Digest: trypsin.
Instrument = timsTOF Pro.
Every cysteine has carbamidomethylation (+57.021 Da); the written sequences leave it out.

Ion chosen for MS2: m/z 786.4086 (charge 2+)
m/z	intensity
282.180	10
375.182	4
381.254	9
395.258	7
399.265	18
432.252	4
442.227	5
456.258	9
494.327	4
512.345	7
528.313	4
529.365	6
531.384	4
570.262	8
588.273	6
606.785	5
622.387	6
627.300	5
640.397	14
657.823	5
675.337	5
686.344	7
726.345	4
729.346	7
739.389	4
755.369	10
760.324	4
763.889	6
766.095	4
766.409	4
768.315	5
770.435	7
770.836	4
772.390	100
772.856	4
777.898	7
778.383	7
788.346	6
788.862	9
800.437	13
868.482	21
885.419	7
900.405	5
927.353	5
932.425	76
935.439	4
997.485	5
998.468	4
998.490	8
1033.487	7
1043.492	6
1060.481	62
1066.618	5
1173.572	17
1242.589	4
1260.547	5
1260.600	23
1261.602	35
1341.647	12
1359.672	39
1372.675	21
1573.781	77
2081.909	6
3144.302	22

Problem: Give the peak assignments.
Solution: y4 432.252; y6 675.337; y7 772.390; y8 932.425; y9 1060.481; y10 1173.572; y11 1260.600; y12 1359.672; b4 399.265; b5 512.345; b6 640.397; b7 800.437; y7-NH3 755.369; y11-H2O 1242.589; y12-H2O 1341.647; b4-H2O 381.254; b5-H2O 494.327; b6-H2O 622.387; p-NH3^2 777.898; y11+i 1261.602

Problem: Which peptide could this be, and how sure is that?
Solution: VIVSLQCPQDLGSR
Confidence: almost certain, 99%

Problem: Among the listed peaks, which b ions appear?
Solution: b4, b5, b6 and b7.